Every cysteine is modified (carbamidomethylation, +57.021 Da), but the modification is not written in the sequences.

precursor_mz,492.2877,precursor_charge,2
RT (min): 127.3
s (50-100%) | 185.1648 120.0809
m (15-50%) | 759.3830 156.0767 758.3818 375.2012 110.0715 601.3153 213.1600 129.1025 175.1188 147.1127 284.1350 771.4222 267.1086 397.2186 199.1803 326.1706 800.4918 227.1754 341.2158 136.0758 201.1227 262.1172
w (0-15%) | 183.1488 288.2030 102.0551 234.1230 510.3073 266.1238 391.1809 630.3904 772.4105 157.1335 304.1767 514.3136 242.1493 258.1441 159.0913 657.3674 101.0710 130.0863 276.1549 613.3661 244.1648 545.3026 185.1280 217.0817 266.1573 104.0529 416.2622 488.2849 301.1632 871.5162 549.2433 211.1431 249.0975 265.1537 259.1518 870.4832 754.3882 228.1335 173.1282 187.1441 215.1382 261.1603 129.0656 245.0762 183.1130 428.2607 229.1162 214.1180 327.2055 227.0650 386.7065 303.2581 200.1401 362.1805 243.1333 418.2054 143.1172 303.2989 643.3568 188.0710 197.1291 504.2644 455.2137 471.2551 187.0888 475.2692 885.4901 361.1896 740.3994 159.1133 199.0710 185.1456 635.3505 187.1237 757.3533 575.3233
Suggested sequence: IVNFLLQH
Est. probability: 99%
PTMs: none | Calculated mass: 982.5600 Da | Precursor error: +0.9 ppm | Intensity explained: 35% | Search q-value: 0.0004 | Protein: Ankyrin-3 (ANK3, Q12955) | Protein positions: 745-752 | Taxon: Homo sapiens | Neutral mass: 982.561 Da | Specificity: one end was not made by the enzyme | Order taken from the database: none
Peaks accounted for: 101.0710 [imm Q] | 110.0715 [imm H] | 120.0809 [imm F] | 156.0767 [y1] | 185.1648 [a2] | 213.1600 [b2] | 266.1238 [y2-H2O] | 267.1086 [y2-NH3] | 284.1350 [y2] | 327.2055 [b3] | 361.1896 [VNF internal] | 375.2012 [NFL internal] | 397.2186 [y3] | 488.2849 [NFLL internal] | 510.3073 [y4] | 657.3674 [y5] | 754.3882 [y6-NH3] | 771.4222 [y6] | 870.4832 [y7]

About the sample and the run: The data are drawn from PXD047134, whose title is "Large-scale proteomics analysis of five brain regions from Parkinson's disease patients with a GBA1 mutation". The sample material stems from Homo sapiens. Recorded for this sample: material: brain tissue; clinical group: idiopathic Parkinson's disease. Digestion enzyme: trypsin. The fragmentation method was HCD, and the measurements were made on Q Exactive HF.